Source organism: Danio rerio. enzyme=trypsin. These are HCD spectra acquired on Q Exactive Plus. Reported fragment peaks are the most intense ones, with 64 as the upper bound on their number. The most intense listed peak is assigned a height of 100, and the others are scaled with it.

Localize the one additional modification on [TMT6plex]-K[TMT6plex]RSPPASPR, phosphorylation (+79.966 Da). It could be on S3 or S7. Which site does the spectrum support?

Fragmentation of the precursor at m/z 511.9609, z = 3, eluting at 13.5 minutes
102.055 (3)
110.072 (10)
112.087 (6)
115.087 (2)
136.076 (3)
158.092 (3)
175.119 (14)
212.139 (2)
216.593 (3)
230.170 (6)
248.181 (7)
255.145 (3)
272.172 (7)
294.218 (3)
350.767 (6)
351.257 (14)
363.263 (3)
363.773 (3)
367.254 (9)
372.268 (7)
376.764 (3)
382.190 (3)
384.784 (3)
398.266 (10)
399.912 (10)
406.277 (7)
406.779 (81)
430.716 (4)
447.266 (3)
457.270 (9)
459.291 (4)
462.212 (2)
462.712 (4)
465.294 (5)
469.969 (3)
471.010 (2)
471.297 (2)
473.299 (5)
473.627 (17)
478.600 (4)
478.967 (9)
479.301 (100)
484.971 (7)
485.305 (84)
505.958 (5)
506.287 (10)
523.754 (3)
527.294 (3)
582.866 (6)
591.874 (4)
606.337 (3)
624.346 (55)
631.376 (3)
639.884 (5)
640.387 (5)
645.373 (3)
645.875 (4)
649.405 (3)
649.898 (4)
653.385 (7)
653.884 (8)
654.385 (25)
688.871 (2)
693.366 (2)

Ion evidence (y_5 at 527.294 and y_6 at 624.346) fits S3, not S7. S3 carries the modification: [TMT6plex]-K[TMT6plex]RS[Phospho]PPASPR.

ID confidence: 0.99
Ion assignments:
- 479.30: parent-H3PO4^3
- 406.78: b_3-H3PO4^2
- 624.35: y_6
- 175.12: y_1
- 506.29: parent-NH3^3
- 372.27: b_2^2
- 272.17: y_2
- 230.17: cleaved tag
- 582.87: b_7-H3PO4^2
- 112.09: immonium R-NH3
- 505.96: parent-H2O^3
- 255.15: y_2-NH3
- 606.34: y_6-H2O
- 158.09: y_1-NH3
- 294.22: b_1^2
- 527.29: y_5
- 363.26: b_2-H2O^2
- 693.37: y_7-H3PO4